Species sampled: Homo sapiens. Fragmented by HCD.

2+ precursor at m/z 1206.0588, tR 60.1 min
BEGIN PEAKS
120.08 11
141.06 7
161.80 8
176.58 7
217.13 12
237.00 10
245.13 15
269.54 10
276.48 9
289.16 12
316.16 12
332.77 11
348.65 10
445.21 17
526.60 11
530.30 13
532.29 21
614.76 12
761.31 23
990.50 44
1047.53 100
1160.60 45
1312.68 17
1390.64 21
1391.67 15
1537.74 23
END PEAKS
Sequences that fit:
1. GSGDPFAELFDDLGPFSELQNR (highly likely)
Elemental formula: C107H155N27O37 | Intensity explained: 70% | Protein: DnaJ homolog subfamily B member 2 (DNAJB2, P25686) | Residues: 108-129 | Protein's organism: Homo sapiens | Observed mass: 2410.103 Da | Residues whose order the peaks leave open: G1-E8, P15-E18, L19-Q20, N21-R22
Annotation:
BEGIN PEAKS
120.08 11 (imm(F))
141.06 7 (?)
161.80 8 (?)
176.58 7 (?)
217.13 12 (int(PF-CO))
237.00 10 (?)
245.13 15 (int(PF))
269.54 10 (?)
276.48 9 (?)
289.16 12 (y2)
316.16 12 (int(PFA))
332.77 11 (?)
348.65 10 (?)
445.21 17 (int(PFAE))
526.60 11 (?)
530.30 13 (y4)
532.29 21 (?)
614.76 12 (?)
761.31 23 (b8)
990.50 44 (y8)
1047.53 100 (y9)
1160.60 45 (y10)
1312.68 17 (?)
1390.64 21 (y12)
1391.67 15 (?)
1537.74 23 (y13)
END PEAKS